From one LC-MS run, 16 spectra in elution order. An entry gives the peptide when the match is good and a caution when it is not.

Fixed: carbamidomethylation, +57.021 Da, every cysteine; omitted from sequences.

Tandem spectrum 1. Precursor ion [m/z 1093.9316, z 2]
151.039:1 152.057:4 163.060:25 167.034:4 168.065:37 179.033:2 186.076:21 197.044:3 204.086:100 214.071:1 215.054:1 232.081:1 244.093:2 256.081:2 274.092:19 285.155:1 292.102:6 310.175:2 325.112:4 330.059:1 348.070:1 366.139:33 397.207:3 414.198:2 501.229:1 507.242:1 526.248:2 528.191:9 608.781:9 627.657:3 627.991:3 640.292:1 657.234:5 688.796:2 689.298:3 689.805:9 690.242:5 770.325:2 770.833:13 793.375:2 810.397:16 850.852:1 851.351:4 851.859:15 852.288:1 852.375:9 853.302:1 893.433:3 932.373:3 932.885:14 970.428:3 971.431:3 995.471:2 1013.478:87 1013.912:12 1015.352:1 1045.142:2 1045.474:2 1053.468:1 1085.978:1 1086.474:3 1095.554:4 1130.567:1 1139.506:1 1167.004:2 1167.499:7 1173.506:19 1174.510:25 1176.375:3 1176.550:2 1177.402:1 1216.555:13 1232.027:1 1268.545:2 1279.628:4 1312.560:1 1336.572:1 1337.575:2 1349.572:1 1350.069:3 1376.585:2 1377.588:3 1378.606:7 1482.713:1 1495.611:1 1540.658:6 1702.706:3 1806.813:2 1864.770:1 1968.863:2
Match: unknown

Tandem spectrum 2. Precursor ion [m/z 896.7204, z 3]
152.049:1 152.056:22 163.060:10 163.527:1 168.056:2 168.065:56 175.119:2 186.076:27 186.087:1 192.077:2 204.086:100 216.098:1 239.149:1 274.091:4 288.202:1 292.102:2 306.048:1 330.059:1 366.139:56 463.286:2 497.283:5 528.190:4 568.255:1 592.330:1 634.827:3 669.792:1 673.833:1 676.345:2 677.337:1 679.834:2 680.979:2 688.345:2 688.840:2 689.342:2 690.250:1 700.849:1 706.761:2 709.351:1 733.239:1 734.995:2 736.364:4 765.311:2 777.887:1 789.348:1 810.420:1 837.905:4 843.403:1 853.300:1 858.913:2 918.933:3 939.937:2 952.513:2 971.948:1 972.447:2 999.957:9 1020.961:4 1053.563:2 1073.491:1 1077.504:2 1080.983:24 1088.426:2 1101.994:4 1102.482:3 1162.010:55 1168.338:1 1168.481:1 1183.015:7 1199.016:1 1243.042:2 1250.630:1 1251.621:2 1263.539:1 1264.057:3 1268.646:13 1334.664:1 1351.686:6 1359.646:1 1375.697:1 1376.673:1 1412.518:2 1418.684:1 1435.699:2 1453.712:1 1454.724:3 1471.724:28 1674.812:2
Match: NTTFNVESTKK with an N-glycan of about 1419 Da, composition not settled
How sure: 0.90
Close rivals: n/a
Annotated peaks: y4 (463.286); y5 (592.330); y8 (952.513); y9 (1053.563); b2 (216.098); b6 (677.337); b7-17 (789.348); oxonium HexNAc-2H2O (168.065); oxonium HexNAc-H2O (186.076); oxonium HexNAc (204.086); oxonium HexHexNAc (366.139); oxonium Hex2HexNAc (528.190); Y0(2+) (634.827); Y1(2+) (736.364); Y2(2+) (837.905); Y3(2+) (918.933); Y4(2+) (999.957); Y5(2+) (1080.983); Y0 (1268.646); Y1 (1471.724); Y2 (1674.812)

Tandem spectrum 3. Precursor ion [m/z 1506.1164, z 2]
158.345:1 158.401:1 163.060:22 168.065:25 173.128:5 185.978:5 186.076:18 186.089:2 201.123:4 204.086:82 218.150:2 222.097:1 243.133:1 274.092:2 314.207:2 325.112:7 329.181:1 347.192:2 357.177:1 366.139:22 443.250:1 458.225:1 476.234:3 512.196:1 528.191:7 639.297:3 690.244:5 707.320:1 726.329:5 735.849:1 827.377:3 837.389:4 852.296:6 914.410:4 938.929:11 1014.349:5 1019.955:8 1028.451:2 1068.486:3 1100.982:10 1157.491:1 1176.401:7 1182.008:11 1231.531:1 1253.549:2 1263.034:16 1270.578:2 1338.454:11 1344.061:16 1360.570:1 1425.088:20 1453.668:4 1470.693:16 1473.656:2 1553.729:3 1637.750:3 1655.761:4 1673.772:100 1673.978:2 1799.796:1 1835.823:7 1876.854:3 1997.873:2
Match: TVLENSTSYEEAK, glycosylated (about 1541 Da of glycan, composition uncertain)
How sure: 0.90
Close rivals: n/a
Annotated peaks: y2 (218.150); y3 (347.192); y4 (476.234); y5 (639.297); y6 (726.329); y7 (827.377); y8 (914.410); y9 (1028.451); y10 (1157.491); y11 (1270.578); b2 (201.123); b3 (314.207); b4 (443.250); b11 (1253.549); y3-18 (329.181); y4-18 (458.225); a2 (173.128); oxonium HexNAc-2H2O (168.065); oxonium HexNAc-H2O (186.076); oxonium HexNAc (204.086); oxonium HexHexNAc (366.139); oxonium Hex2HexNAc (528.191); Y0(2+) (735.849); Y1(2+) (837.389); Y2(2+) (938.929); Y3(2+) (1019.955); Y4(2+) (1100.982); Y5(2+) (1182.008); Y0 (1470.693); Y1 (1673.772); Y2 (1876.854); internal LE (243.133); internal LEN (357.177)

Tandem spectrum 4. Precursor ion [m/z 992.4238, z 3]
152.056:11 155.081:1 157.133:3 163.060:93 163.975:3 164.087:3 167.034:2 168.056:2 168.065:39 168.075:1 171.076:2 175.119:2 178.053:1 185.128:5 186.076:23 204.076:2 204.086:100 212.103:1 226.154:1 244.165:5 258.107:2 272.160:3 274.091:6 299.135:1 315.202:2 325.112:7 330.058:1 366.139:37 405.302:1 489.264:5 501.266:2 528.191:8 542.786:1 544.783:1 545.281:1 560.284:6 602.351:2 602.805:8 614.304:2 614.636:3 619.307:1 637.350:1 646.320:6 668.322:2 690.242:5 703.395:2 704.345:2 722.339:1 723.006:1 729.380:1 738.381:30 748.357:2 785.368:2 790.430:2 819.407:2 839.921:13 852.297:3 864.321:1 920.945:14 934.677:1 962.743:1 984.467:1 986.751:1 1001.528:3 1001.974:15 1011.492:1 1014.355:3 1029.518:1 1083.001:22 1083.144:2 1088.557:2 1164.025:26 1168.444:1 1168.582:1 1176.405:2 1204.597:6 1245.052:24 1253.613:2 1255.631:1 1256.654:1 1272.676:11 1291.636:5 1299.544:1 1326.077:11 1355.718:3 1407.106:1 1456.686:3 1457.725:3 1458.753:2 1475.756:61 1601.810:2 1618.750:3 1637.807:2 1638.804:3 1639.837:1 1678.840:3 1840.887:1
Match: ALSPN[+1702.5813]STISSAPK
How sure: 0.90
Close rivals: n/a
Modifications: an N-glycan of composition HexNAc2Hex8 on N5
Order taken from the database: A1-L2, P4-N5, P12-K13
Annotated peaks: y2 (244.165); y3 (315.202); y5 (489.264); y6 (602.351); y7 (703.395); y8 (790.430); y10 (1001.528); y10(2+) (501.266); y11 (1088.557); y11(2+) (544.783); b2 (185.128); b3 (272.160); b11 (1029.518); y2-18 (226.154); a2 (157.133); oxonium HexNAc-2H2O (168.065); oxonium HexNAc-H2O (186.076); oxonium HexNAc (204.086); oxonium HexHexNAc (366.139); oxonium Hex2HexNAc (528.191); Y2(3+) (560.284); Y3(3+) (614.304); Y4(3+) (668.322); Y5(3+) (722.339); Y1(2+) (738.381); Y2(2+) (839.921); Y3(2+) (920.945); Y4(2+) (1001.974); Y5(2+) (1083.001); Y0 (1272.676); Y1 (1475.756); Y2 (1678.840); Y3 (1840.887); internal PN (212.103); internal SPN (299.135); y11(2+) M+1 (545.281); Y3(3+) M+1 (614.636)

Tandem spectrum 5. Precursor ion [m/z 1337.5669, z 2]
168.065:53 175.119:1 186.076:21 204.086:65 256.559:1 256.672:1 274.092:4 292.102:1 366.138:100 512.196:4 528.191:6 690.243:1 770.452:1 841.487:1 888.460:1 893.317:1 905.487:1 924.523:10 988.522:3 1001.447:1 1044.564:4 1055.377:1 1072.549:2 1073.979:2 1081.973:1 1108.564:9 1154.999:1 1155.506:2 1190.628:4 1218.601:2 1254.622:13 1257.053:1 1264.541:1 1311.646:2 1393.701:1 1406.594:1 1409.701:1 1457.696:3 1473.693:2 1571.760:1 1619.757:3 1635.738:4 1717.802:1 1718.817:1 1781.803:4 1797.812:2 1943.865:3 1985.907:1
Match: unidentified

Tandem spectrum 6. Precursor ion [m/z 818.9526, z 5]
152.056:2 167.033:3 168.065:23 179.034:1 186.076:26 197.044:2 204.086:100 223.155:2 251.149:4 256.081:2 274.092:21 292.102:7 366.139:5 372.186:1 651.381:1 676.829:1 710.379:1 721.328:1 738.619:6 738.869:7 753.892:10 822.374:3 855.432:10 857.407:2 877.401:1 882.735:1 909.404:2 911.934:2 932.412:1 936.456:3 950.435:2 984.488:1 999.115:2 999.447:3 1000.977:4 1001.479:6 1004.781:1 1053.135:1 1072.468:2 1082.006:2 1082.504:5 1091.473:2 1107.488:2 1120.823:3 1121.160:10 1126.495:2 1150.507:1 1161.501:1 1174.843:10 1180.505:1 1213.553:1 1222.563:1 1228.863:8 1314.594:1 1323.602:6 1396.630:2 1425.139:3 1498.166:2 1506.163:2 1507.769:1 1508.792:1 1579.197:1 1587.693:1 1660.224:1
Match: not identified

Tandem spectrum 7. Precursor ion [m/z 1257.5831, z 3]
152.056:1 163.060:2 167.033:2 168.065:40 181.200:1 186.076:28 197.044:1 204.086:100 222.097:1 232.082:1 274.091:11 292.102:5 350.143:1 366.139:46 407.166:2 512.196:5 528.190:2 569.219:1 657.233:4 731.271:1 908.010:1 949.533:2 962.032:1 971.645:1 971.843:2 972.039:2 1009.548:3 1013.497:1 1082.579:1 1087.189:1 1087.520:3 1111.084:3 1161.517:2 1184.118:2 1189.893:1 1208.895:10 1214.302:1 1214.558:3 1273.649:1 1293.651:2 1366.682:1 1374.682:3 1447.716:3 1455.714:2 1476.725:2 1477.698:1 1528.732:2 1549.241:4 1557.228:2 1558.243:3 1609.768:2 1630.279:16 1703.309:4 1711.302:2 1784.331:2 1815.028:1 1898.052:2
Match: unassigned

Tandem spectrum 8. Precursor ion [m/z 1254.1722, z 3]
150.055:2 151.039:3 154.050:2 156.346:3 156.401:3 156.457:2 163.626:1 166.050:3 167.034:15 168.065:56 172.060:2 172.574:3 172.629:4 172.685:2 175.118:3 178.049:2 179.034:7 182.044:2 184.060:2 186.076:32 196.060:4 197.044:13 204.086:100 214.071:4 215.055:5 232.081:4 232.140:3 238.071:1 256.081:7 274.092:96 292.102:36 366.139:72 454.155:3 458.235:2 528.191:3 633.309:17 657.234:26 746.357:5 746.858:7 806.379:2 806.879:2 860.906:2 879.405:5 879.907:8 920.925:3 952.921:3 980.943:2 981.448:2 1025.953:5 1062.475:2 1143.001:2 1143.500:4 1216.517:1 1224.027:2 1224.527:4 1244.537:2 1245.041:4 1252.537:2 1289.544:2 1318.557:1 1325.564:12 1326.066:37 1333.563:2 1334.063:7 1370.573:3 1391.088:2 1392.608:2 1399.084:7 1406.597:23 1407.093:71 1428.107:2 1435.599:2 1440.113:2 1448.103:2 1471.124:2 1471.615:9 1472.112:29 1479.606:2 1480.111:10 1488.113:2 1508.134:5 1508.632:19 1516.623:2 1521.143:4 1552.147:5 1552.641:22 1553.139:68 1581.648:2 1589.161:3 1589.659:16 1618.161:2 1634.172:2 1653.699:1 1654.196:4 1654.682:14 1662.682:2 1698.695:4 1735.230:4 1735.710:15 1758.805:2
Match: no confident match

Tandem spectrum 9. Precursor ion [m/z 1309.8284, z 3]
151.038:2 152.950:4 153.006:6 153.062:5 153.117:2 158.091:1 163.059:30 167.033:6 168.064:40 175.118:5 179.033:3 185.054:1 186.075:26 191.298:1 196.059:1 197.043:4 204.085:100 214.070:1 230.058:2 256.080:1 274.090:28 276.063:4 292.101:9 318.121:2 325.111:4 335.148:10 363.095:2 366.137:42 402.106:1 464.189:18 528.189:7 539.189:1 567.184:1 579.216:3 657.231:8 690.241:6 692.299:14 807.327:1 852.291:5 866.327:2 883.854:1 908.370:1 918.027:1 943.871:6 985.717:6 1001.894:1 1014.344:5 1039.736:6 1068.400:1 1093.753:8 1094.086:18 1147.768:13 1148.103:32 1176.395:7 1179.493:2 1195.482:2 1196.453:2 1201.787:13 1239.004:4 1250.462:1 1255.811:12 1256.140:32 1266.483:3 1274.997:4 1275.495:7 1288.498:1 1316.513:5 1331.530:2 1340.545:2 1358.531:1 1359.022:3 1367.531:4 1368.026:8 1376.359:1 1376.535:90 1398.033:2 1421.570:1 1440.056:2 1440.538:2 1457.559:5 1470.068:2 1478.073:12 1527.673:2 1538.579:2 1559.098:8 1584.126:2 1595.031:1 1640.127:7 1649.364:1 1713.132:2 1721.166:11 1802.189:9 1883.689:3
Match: CDSGFALDSEERNCTDIDECR, glycosylated (about 1378 Da of glycan, composition uncertain)
How sure: 0.90
Close rivals: n/a
Annotated peaks: y1 (175.118); y2 (335.148); y3 (464.189); y4 (579.216); y5 (692.299); y6 (807.327); y7 (908.370); y8 (1068.400); b2 (276.063); b3 (363.095); b5 (567.184); b8 (866.327); y1-17 (158.091); y2-17 (318.121); b4-18 (402.106); a5 (539.189); oxonium HexNAc-2H2O (168.064); oxonium HexNAc-H2O (186.075); oxonium HexNAc (204.085); oxonium HexHexNAc (366.137); oxonium Hex2HexNAc (528.189); Y1(3+) (918.027); Y2(3+) (985.717); Y3(3+) (1039.736); Y4(3+) (1093.753); Y5(3+) (1147.768); Y0(2+) (1274.997); Y1(2+) (1376.535); Y2(2+) (1478.073); Y3(2+) (1559.098); Y4(2+) (1640.127); Y4(3+) M+1 (1094.086); Y5(3+) M+1 (1148.103); Y0(2+) M+1 (1275.495)

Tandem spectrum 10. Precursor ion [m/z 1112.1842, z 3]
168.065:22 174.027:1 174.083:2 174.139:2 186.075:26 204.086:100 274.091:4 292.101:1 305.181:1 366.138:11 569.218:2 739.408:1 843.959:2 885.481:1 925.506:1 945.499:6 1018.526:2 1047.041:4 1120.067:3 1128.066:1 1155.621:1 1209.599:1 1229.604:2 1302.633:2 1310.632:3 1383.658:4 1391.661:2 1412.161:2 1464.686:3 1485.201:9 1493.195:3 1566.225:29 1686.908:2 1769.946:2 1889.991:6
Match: VTVRPGESVMVNISAK plus an N-glycan near 1648 Da; its composition is open
How sure: 0.90
Close rivals: n/a
Annotated peaks: y3 (305.181); b7 (739.408); b9 (925.506); b11 (1155.621); oxonium HexNAc-2H2O (168.065); oxonium HexNAc-H2O (186.075); oxonium HexNAc (204.086); oxonium HexHexNAc (366.138); Y0(2+) (843.959); Y1(2+) (945.499); Y1+Fuc(2+) (1018.526); Y2(2+) (1047.041); Y2+Fuc(2+) (1120.067); Y3(2+) (1128.066); Y0 (1686.908); Y1 (1889.991)

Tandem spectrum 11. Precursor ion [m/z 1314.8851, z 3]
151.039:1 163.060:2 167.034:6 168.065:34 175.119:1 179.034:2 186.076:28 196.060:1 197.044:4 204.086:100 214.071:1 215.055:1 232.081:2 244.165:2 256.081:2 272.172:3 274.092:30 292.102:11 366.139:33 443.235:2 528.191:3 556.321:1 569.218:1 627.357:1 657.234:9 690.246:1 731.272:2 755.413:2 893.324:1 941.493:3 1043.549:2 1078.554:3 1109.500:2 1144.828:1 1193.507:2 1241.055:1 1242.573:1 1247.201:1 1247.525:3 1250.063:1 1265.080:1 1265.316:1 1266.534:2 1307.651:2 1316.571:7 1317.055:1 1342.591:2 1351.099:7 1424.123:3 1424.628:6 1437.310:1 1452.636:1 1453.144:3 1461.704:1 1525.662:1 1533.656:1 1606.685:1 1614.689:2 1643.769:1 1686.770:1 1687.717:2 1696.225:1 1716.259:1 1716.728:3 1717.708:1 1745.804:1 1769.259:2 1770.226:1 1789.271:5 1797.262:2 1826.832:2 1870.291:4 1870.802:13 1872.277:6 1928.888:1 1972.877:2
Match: CSGDGLDSDGNQTLHWQAIGNPR plus an N-glycan near 1445 Da; its composition is open
How sure: 0.90
Close rivals: n/a
Annotated peaks: y1 (175.119); y2 (272.172); y4 (443.235); y5 (556.321); y6 (627.357); y7 (755.413); y8 (941.493); y9 (1078.554); oxonium HexNAc-2H2O (168.065); oxonium HexNAc-H2O (186.076); oxonium HexNAc (204.086); oxonium HexHexNAc (366.139); oxonium Hex2HexNAc (528.191); Y1(2+) (1351.099); Y1+Fuc(2+) (1424.123); Y2(2+) (1452.636); Y2+Fuc(2+) (1525.662); Y3(2+) (1533.656); Y4(2+) (1614.689); Y1+Fuc(2+) M+1 (1424.628); Y2(2+) M+1 (1453.144)

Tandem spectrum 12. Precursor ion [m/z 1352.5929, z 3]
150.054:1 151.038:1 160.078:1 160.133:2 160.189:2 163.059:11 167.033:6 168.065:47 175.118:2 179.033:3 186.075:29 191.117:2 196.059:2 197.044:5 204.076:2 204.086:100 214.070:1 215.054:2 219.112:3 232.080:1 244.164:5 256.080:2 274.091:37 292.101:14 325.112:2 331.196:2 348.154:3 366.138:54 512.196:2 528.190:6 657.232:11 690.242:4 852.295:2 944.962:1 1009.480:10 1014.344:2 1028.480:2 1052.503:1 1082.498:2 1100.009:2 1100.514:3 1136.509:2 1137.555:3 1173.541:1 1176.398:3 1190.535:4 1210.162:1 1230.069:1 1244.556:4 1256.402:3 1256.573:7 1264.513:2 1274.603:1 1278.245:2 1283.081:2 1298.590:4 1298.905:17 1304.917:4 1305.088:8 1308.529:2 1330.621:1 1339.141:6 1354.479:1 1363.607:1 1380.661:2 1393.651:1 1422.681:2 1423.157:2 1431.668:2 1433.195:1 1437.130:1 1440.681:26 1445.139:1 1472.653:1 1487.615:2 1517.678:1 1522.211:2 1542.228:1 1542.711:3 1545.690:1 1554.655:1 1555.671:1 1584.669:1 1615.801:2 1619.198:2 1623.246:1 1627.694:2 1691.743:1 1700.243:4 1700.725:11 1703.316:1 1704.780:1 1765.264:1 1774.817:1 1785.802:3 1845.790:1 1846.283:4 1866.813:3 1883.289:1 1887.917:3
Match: FAEINGSALCSYNLKPSEYTTSPK with an N-glycan of about 1378 Da, composition not settled
How sure: 0.90
Close rivals: n/a
Annotated peaks: y2 (244.164); y3 (331.196); y9 (1009.480); y15 (1774.817); y16 (1887.917); b2 (219.112); b3 (348.154); y20-18(2+) (1100.009); y20-17(2+) (1100.514); a2 (191.117); oxonium HexNAc-2H2O (168.065); oxonium HexNAc-H2O (186.075); oxonium HexNAc (204.086); oxonium HexHexNAc (366.138); oxonium Hex2HexNAc (528.190); Y2(3+) (1028.480); Y3(3+) (1082.498); Y4(3+) (1136.509); Y5(3+) (1190.535); Y0(2+) (1339.141); Y1(2+) (1440.681); Y2(2+) (1542.228); Y3(2+) (1623.246)

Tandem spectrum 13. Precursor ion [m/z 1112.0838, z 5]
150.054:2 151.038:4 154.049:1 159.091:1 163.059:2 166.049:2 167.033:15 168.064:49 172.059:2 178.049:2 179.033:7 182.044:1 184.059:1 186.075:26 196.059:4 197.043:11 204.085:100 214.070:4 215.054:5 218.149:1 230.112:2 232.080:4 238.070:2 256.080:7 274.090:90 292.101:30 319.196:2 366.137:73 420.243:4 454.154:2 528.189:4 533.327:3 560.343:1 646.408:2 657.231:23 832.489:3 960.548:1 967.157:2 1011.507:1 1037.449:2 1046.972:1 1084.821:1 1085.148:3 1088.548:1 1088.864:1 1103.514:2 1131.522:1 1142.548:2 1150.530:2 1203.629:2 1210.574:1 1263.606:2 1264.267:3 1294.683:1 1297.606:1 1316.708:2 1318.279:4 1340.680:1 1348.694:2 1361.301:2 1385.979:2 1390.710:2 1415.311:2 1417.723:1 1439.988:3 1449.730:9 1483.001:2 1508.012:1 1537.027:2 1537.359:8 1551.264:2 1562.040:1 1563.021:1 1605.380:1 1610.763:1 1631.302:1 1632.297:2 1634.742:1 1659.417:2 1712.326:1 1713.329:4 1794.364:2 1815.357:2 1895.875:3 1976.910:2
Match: M[+15.9949]VSHHN[+2861.0001]LTTGATLINEQWLLTTAK
How sure: 0.90
Close rivals: n/a
Modifications: oxidation on M1 and an N-glycan of composition HexNAc5Hex6NeuAc3 on N6
Order taken from the database: M1-L13, N15-E16, A23-K24
Annotated peaks: y2 (218.149); y3 (319.196); y4 (420.243); y5 (533.327); y6 (646.408); y7 (832.489); y8 (960.548); y10 (1203.629); y11 (1316.708); oxonium HexNAc-2H2O (168.064); oxonium HexNAc-H2O (186.075); oxonium HexNAc (204.085); oxonium NeuAc-H2O (274.090); oxonium NeuAc (292.101); oxonium HexHexNAc (366.137); oxonium Hex2HexNAc (528.189); oxonium HexHexNAcNeuAc (657.231); Y4(3+) (1142.548); Y1(2+) (1449.730); Y2(2+) (1551.264); Y3(2+) (1632.297); Y4(2+) (1713.329); internal TGA (230.112); Imm-W (159.091)

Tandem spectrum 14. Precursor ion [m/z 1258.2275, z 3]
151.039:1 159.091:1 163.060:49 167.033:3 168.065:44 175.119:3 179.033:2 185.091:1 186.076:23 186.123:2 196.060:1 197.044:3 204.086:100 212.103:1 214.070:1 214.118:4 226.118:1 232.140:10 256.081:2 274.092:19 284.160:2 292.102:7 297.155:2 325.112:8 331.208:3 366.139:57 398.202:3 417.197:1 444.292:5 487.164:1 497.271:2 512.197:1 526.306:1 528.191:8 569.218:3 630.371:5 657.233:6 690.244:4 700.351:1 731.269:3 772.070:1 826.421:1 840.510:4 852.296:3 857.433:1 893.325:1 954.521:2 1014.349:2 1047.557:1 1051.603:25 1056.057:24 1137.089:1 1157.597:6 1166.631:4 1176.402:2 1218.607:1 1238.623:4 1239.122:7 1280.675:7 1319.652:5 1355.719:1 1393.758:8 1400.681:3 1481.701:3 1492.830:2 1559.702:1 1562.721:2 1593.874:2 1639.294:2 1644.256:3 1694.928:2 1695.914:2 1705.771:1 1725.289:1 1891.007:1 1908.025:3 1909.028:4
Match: NVTTVLNDPNPIWLVGR with an N-glycan of about 1865 Da, composition not settled
How sure: 0.90
Close rivals: n/a
Annotated peaks: y1 (175.119); y2 (232.140); y3 (331.208); y4 (444.292); y5 (630.371); y7 (840.510); y9 (1051.603); y9(2+) (526.306); y10 (1166.631); y11 (1280.675); y12 (1393.758); y13 (1492.830); y14 (1593.874); y15 (1694.928); b2 (214.118); b8 (857.433); b3-18 (297.155); b4-18 (398.202); b5-18 (497.271); a2 (186.123); oxonium HexNAc-2H2O (168.065); oxonium HexNAc-H2O (186.076); oxonium HexNAc (204.086); oxonium HexHexNAc (366.139); oxonium Hex2HexNAc (528.191); Y2(3+) (772.070); Y0(2+) (954.521); Y1(2+) (1056.057); Y2(2+) (1157.597); Y3(2+) (1238.623); Y4(2+) (1319.652); Y5(2+) (1400.681); Y0 (1908.025); internal PN (212.103); Imm-W (159.091); Y3(2+) M+1 (1239.122); Y0 M+1 (1909.028)

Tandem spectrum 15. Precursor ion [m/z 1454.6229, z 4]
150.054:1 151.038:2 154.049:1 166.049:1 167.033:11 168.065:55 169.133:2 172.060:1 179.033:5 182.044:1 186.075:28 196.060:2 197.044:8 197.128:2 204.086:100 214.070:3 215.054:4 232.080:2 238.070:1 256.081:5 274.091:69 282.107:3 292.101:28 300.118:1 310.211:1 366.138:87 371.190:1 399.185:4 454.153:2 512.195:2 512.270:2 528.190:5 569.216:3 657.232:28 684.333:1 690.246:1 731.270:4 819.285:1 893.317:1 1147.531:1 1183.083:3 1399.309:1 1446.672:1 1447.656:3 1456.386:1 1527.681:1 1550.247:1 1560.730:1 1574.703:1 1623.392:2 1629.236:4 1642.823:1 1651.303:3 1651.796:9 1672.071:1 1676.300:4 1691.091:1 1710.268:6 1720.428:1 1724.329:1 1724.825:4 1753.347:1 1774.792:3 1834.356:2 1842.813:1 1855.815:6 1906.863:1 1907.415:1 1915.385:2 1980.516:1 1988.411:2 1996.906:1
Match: unassigned

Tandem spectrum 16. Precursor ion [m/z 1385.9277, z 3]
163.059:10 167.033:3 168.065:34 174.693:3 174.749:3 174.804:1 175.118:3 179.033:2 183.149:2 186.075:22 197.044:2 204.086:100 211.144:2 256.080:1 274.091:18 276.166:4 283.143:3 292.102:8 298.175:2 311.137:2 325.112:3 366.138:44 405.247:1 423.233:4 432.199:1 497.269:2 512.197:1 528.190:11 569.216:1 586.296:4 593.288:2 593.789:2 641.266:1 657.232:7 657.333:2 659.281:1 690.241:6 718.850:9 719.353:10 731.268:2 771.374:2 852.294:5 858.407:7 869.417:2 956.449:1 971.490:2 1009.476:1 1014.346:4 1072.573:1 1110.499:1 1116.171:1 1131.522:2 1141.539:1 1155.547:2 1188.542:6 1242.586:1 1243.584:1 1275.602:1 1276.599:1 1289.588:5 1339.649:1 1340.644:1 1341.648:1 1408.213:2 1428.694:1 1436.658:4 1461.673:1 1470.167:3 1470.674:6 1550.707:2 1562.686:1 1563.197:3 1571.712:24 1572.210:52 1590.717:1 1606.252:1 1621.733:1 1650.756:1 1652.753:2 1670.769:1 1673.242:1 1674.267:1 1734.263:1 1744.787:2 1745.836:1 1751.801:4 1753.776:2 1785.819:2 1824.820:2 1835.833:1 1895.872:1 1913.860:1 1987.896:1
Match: FYFGGSPISAQYANFTGCISNAYFTR with an N-glycan of about 1216 Da, composition not settled
How sure: 0.90
Close rivals: n/a
Annotated peaks: y1 (175.118); y2 (276.166); y3 (423.233); y4 (586.296); y5 (657.333); y6 (771.374); y7 (858.407); y8 (971.490); y9 (1131.522); y10 (1188.542); y11 (1289.588); y12 (1436.658); y13 (1550.707); y14 (1621.733); b2 (311.137); b6 (659.281); b8 (869.417); b9 (956.449); b11 (1155.547); b15 (1650.756); b16 (1751.801); b6-18 (641.266); b10-18 (1009.476); a2 (283.143); oxonium HexNAc-2H2O (168.065); oxonium HexNAc-H2O (186.075); oxonium HexNAc (204.086); oxonium HexHexNAc (366.138); oxonium Hex2HexNAc (528.190); Y0(2+) (1470.167); Y1(2+) (1571.712); Y2(2+) (1673.242); internal PI-28 (183.149); internal PI (211.144); internal SPI (298.175); internal PISAQ (497.269); Y0(2+) M+1 (1470.674); Y1(2+) M+1 (1572.210)

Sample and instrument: Tissue samples come in paired C and N pieces from nine donors (G2–G10), possibly cancer and adjacent normal tissue. Plasma and RB samples were processed in triplicate with additional pretreatment variants (SMSC, RPR). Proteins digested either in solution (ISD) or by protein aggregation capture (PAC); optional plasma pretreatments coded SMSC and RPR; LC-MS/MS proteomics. The enzyme used for digestion was trypsin. Fragmentation was done with HCD.